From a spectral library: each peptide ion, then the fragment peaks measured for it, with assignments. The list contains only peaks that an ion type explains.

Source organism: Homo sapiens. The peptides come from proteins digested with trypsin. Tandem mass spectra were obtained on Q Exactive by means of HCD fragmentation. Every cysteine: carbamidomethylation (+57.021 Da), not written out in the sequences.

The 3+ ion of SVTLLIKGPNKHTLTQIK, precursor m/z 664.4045
110.07 16 imm H
129.10 80 y1-H2O
130.09 14 y1-NH3
147.11 30 y1
159.11 100 a2
187.11 39 b2
187.14 20 TL-CO internal
215.14 30 TL internal
260.20 16 y2
270.14 20 b3-H2O
288.15 33 b3
328.22 24 TLL internal
383.23 23 b4-H2O
401.24 12 b4
420.75 17 y7^2
602.37 25 y16^3
618.86 35 y11^2
682.90 45 y12^2
703.43 21 y6
739.44 42 y13^2
795.98 45 y14^2
840.49 19 y7
852.53 15 y15^2
903.05 54 y16^2
1236.70 26 y11
Confidence: very high, 99%

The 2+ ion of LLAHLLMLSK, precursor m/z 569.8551
110.07 46 imm H
129.10 75 y1-H2O
130.09 32 y1-NH3
147.11 63 y1
199.18 100 a2
209.10 28 AH internal
216.13 24 y2-H2O
227.18 67 b2
234.14 75 y2
322.19 24 LAH internal
421.25 66 y7^2
435.27 32 b4
456.77 43 y8^2
478.27 20 y4
513.31 18 y9^2
548.35 27 b5
591.35 35 y5
661.44 25 b6
704.44 52 y6
792.48 35 b7
841.49 36 y7
912.54 51 y8
Confidence: very high, 99%